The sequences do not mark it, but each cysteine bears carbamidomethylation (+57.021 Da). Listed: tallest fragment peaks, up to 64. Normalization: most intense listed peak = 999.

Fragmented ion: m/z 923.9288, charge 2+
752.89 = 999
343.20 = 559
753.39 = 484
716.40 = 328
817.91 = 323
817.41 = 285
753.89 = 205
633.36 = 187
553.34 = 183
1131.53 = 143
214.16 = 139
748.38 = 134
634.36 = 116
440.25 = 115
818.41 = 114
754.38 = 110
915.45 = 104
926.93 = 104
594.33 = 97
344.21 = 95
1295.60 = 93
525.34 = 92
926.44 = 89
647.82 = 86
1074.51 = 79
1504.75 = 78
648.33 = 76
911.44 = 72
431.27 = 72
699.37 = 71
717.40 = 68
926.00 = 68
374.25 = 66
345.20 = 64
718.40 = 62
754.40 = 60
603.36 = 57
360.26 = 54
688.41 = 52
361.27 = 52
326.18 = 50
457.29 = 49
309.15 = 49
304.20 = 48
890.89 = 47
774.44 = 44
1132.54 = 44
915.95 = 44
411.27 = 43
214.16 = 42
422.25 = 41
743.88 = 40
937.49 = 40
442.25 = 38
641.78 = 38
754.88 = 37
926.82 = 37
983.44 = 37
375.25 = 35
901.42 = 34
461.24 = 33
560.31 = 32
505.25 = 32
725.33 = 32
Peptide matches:
1. NVEPLYGYYDGSEVNK	very high
PTMs: none
Calculated mass: 1845.8421 Da
Matched intensity: 54%
Cleavages seen: 10 of 15
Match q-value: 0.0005
Protein match: SAGA complex/transcription factor TFIID complex subunit TAF6 (TAF6, P53040)
Taxon: Saccharomyces cerevisiae
Neutral mass: 1845.843 Da
Peptide ends: one end was not made by the enzyme
Order taken from the database: N1-V2, G11-E13, V14-K16
Peaks accounted for: y13++ = 752.89; b3 = 343.20; b6 = 716.40; y14++ = 817.41; y6 = 633.36; b5 = 553.34; y10 = 1131.53; b2 = 214.16; y7 = 748.38; b4 = 440.25; a5 = 525.34; y11++ = 647.82; y9 = 1074.51; y13 = 1504.75; y8 = 911.44; b6-NH3 = 699.37; b6 M+1 = 717.40; y3 = 360.26; a6 = 688.41; b3-NH3 = 326.18; y10 M+1 = 1132.54; b4-H2O = 422.25; y13-H2O++ = 743.88

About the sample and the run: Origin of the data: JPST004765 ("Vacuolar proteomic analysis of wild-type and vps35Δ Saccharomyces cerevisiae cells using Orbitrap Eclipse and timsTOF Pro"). The sample was taken from Saccharomyces cerevisiae. enzyme=trypsin. Expect fragment mass errors of up to 0.5 m/z.